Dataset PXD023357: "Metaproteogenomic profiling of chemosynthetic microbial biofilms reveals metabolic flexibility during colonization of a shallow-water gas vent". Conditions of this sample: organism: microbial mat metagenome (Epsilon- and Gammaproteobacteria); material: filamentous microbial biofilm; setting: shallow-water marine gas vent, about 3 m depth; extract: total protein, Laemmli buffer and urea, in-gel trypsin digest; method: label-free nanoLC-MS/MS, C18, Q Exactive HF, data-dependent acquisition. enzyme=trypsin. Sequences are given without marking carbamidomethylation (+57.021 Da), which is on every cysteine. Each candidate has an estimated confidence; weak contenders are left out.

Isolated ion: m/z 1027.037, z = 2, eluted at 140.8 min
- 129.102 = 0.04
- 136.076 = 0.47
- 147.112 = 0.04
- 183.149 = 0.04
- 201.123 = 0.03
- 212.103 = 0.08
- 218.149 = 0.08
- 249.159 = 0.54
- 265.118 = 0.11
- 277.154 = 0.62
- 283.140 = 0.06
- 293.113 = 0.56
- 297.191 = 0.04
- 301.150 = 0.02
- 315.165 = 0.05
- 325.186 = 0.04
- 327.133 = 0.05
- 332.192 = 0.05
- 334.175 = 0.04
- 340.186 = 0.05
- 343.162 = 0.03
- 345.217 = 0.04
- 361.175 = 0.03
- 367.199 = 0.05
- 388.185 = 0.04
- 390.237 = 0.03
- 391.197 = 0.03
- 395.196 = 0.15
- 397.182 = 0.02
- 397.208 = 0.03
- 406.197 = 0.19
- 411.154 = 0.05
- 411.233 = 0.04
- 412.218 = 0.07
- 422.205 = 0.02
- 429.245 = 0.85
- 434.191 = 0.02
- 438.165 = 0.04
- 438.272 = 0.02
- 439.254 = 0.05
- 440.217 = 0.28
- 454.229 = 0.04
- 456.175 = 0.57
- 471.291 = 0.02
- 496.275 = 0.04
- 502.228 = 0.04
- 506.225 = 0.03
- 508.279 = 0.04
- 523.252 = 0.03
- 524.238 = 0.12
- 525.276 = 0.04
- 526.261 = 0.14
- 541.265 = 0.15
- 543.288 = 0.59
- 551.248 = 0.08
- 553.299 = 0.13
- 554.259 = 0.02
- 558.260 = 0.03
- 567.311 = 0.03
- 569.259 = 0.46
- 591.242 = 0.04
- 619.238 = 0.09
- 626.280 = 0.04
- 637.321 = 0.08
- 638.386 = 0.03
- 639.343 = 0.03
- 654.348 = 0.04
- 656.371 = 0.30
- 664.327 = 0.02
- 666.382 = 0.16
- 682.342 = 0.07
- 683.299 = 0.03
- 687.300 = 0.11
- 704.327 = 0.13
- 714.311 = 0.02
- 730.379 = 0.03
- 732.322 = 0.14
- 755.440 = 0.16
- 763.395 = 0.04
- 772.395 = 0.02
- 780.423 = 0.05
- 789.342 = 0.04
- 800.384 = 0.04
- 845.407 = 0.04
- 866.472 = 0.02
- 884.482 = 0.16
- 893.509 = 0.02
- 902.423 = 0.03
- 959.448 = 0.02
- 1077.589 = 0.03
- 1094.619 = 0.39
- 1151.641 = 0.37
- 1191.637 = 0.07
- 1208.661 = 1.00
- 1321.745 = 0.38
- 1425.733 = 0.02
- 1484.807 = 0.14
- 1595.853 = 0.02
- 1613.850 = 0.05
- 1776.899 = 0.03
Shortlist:
1. YIYEYLGGPIEVINPNAK, probability 0.99
Molecular formula: C97H145N21O28
Backbone bonds with an ion: 15 of 17
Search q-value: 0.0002
Observed mass: 2052.059 Da
Stretches of unproven order: Y1-I2, P9-I10
Assigned peaks: 147.112 y1, 218.149 y2, 332.192 y3, 429.245 y4, 543.288 y5, 656.371 y6, 755.440 y7, 884.482 y8, 1094.619 y10, 1151.641 y11, 1208.661 y12, 1321.745 y13, 1484.807 y14, 1613.850 y15, 1776.899 y16, 277.154 b2, 440.217 b3, 569.259 b4, 732.322 b5, 845.407 b6, 902.423 b7, 959.448 b8, 129.102 y1-H2O, 201.123 y2-NH3, 315.165 y3-NH3, 411.233 y4-H2O, 526.261 y5-NH3, 639.343 y6-NH3, 866.472 y8-H2O, 1077.589 y10-NH3, 1191.637 y12-NH3, 1595.853 y15-H2O, 422.205 b3-H2O, 551.248 b4-H2O, 714.311 b5-H2O, 249.159 a2, 412.218 a3, 541.265 a4, 704.327 a5, 212.103 internal-NP, 265.118 internal-YE-CO, 283.140 internal-PNA, 293.113 internal-YE, 325.186 internal-INP, 334.175 internal-YLG, 340.186 internal-PIE, 388.185 internal-IYE-H2O, 391.197 internal-YLGG, 397.182 internal-NPNA, 397.208 internal-GPIE, 406.197 internal-IYE, 438.165 internal-YEY-H2O, 439.254 internal-PIEV, 456.175 internal-YEY, 666.382 internal-PIEVIN, 136.076 immonium Y